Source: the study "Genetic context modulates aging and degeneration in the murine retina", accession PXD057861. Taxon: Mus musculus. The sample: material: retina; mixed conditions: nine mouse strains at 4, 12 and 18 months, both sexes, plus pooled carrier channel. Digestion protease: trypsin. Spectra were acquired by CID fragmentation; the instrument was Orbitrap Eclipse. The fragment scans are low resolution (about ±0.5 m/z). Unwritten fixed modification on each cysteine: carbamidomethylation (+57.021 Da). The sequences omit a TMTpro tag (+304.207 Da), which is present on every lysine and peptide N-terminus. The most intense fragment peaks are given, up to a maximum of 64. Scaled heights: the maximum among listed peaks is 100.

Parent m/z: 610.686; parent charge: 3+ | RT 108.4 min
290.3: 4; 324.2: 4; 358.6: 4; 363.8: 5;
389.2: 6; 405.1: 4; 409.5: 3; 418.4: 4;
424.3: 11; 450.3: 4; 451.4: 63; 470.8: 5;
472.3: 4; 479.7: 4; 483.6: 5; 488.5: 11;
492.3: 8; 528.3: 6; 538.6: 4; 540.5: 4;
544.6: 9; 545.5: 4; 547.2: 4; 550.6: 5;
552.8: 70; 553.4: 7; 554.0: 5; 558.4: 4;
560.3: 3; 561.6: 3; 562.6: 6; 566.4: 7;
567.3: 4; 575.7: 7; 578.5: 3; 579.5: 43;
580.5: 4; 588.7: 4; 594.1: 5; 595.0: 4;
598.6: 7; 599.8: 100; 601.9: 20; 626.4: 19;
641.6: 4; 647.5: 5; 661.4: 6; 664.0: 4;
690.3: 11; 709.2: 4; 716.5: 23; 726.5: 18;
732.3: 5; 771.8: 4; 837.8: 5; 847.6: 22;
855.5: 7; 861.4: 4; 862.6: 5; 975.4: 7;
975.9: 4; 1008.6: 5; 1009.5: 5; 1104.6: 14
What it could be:
1) LQGLMQEFQK [almost certain, 99%]
Calculated mass: 1829.0366 Da; Intensity explained: 49%; Bonds covered: 7 of 9; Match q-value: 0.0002; Source protein: A-kinase anchor protein 9 (Akap9, Q70FJ1); Protein positions: 3327-3336; Taxon: Mus musculus; Neutral mass: 1829.036 Da; Order not fixed by the main ion series: Q2-L4
Peak annotations:
290.3: 4 none; 324.2: 4 none; 358.6: 4 none; 363.8: 5 none;
389.2: 6 none; 405.1: 4 none; 409.5: 3 none; 418.4: 4 b1;
424.3: 11 b5^2+; 450.3: 4 none; 451.4: 63 y1; 470.8: 5 none;
472.3: 4 none; 479.7: 4 none; 483.6: 5 none; 488.5: 11 b6^2+;
492.3: 8 y5^2+; 528.3: 6 none; 538.6: 4 none; 540.5: 4 none;
544.6: 9 none; 545.5: 4 none; 547.2: 4 none; 550.6: 5 none;
552.8: 70 b7^2+; 553.4: 7 none; 554.0: 5 none; 558.4: 4 none;
560.3: 3 none; 561.6: 3 none; 562.6: 6 none; 566.4: 7 none;
567.3: 4 none; 575.7: 7 none; 578.5: 3 none; 579.5: 43 y2;
580.5: 4 y2 M+1; 588.7: 4 none; 594.1: 5 none; 595.0: 4 none;
598.6: 7 none; 599.8: 100 none; 601.9: 20 none; 626.4: 19 b8^2+;
641.6: 4 none; 647.5: 5 none; 661.4: 6 none; 664.0: 4 none;
690.3: 11 b9^2+; 709.2: 4 none; 716.5: 23 b4; 726.5: 18 y3;
732.3: 5 none; 771.8: 4 none; 837.8: 5 none; 847.6: 22 b5;
855.5: 7 y4; 861.4: 4 none; 862.6: 5 none; 975.4: 7 none;
975.9: 4 none; 1008.6: 5 none; 1009.5: 5 none; 1104.6: 14 b7